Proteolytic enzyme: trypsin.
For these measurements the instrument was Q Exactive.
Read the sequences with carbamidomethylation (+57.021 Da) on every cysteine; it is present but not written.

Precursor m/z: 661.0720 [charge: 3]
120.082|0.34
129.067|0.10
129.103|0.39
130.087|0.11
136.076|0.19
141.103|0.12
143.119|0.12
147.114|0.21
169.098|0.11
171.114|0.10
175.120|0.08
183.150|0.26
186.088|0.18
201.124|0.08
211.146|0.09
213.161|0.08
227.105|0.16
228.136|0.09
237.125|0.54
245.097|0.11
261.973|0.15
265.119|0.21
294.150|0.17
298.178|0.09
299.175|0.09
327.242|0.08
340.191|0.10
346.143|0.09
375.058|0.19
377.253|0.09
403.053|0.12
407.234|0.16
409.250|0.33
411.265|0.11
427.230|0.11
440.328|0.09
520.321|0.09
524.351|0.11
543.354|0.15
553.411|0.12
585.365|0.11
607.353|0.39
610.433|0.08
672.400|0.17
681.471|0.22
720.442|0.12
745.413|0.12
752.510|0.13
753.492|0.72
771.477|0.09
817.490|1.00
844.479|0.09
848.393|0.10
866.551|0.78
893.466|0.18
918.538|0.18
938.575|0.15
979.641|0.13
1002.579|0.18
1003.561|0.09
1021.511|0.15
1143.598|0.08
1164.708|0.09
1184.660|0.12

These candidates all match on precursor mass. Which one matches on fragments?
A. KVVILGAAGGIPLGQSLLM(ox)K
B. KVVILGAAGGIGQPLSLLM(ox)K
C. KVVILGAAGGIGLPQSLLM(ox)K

Answer: B
Series b and y, matched ions: 14 for A, 18 for B and 14 for C.

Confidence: 0.99
Annotated peaks: [(129.067, "int. GA"), (129.103, "y1-H2O"), (130.087, "y1-NH3"), (143.119, "int. LG-CO"), (147.114, "y1"), (171.114, "int. LG"), (186.088, "int. GQ"), (201.124, "int. LS"), (211.146, "b2-NH3"), (213.161, "int. VI"), (228.136, "int. GGI"), (294.150, "y2"), (298.178, "int. PLS"), (299.175, "int. IGQ"), (327.242, "b3"), (377.253, "y7-CH4SO 2+"), (407.234, "y3"), (409.250, "y7 2+"), (411.265, "int. PLSL"), (440.328, "b4"), (520.321, "y4"), (524.351, "int. PLSLL"), (543.354, "y5-CH4SO"), (553.411, "b5"), (607.353, "y5"), (610.433, "b6"), (681.471, "b7"), (720.442, "y6"), (752.510, "b8"), (753.492, "y7-CH4SO"), (817.490, "y7"), (866.551, "b10"), (918.538, "y19-NH3 2+"), (938.575, "y9-CH4SO"), (979.641, "b11"), (1002.579, "y9"), (1164.708, "b13")]